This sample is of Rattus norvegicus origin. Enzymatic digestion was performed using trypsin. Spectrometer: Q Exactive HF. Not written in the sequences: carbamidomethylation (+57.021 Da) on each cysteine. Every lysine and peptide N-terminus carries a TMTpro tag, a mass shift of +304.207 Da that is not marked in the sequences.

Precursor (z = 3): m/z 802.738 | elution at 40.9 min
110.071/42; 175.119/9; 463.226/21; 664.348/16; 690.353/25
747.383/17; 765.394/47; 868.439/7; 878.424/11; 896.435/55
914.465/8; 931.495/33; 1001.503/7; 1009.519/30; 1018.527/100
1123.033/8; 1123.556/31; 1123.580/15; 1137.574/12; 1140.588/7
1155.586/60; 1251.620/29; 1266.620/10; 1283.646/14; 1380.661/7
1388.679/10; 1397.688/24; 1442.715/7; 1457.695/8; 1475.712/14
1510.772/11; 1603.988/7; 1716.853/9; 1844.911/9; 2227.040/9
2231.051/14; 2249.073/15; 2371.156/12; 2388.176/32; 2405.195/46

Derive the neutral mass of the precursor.
Neutral mass: 2405.192 Da; formula: (m/z − 1.00728) × 3.

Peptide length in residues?
Length: 18 residues.

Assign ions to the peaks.
110.071 = immonium H, 175.119 = y(1), 463.226 = y(4), 664.348 = b(3), 690.353 = y(6), 747.383 = b(4)-H2O, 765.394 = b(4), 868.439 = a(5), 878.424 = b(5)-H2O, 896.435 = b(5), 914.465 = y(8)-NH3, 931.495 = y(8), 1001.503 = y(9)-NH3, 1009.519 = b(6), 1018.527 = y(9), 1123.556 = b(7), 1137.574 = y(10)-H2O, 1155.586 = y(10), 1251.620 = b(8), 1266.620 = y(11)-NH3, 1283.646 = y(11), 1380.661 = y(12)-NH3, 1388.679 = b(9), 1397.688 = y(12), 1457.695 = b(10)-H2O, 1475.712 = b(10), 1510.772 = y(13), 1716.853 = b(12), 1844.911 = b(13)

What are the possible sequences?
TEETMLNQHSQLQVSSNR (99%)

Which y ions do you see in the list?
y1, y4, y6, y8, y9, y10, y11, y12 and y13.